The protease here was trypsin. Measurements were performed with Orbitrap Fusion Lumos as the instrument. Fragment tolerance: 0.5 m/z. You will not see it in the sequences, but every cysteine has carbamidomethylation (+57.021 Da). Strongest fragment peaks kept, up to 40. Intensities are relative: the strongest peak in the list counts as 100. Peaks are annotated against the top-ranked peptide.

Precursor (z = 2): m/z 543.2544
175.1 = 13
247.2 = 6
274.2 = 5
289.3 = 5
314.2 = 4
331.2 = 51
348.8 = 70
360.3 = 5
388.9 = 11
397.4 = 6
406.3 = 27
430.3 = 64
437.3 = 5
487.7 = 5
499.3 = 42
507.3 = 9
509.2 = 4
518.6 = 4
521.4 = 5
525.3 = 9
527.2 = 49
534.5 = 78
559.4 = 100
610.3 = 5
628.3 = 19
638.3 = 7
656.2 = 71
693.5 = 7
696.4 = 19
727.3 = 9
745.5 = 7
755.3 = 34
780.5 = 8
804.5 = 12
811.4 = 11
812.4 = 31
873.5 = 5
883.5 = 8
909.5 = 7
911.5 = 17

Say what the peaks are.
- y_1 +R, 175.1
- y_2 +V, 274.2
- y_3 +G, 331.2
- y_4 +V, 430.3
- y_5 +E, 559.4
- y_6 +H, 696.4
- y_6++, 348.8
- y_7 +D, 811.4
- y_7++, 406.3
- y_8++ +Y, 487.7
- b_4, 527.2
- b_5 +E, 656.2
- b_6 +V, 755.3
- b_7 +G, 812.4
- b_8 +V, 911.5
- y_3-NH3, 314.2
- b_4-H2O, 509.2
- b_5-H2O, 638.3
- a_2, 247.2
- a_5, 628.3
- a_6, 727.3
- a_8, 883.5
- precursor-H2O++, 534.5

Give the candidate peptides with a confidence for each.
[Gln->pyro-Glu]-QYDHEVGVR [firm, 99%]